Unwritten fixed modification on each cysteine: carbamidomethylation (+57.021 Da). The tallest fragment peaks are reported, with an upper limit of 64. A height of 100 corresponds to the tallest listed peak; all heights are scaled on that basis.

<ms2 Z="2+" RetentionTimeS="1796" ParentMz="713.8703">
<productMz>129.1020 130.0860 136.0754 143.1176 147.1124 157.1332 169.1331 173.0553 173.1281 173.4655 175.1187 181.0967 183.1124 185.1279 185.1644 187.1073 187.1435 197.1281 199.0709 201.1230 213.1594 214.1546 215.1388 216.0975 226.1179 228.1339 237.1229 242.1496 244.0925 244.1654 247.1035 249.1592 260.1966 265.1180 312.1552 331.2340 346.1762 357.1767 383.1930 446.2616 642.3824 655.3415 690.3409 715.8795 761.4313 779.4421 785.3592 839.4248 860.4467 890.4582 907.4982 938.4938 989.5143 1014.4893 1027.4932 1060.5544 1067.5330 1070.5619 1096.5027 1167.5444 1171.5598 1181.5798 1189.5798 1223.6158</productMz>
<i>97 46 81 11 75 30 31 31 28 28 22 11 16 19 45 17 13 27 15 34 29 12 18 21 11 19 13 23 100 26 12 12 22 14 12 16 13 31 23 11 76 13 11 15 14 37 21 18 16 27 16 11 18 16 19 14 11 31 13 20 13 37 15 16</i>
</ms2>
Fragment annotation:
mz,ion
244.09,b3
129.10,y1-H2O
136.08,Y immonium
642.38,y6
147.11,y1
130.09,y1-NH3
779.44,y7
169.13,int. PV-CO
173.06,b2
357.18,b4
1070.56,y9
157.13,int. AL-CO
197.13,int. PV
383.19,int. PVDA
242.15,int. GAL
260.20,y2
216.10,a3
785.36,b7
1167.54,b11
185.13,int. AL
907.50,y8
331.23,y3
761.43,y7-H2O
1096.50,b10
312.16,int. PVD
446.26,y4
Proposed peptide: DGALYQHPVDAIK, 0.99
Mods: none; Molecular formula: C64H99N17O20; Calculated monoisotopic mass: 1425.7252 Da; Intensity explained: 57%; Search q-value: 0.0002; Observed mass: 1425.726 Da

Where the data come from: Proteins were digested with trypsin. MS instrument: Orbitrap Fusion | fragmentation: HCD.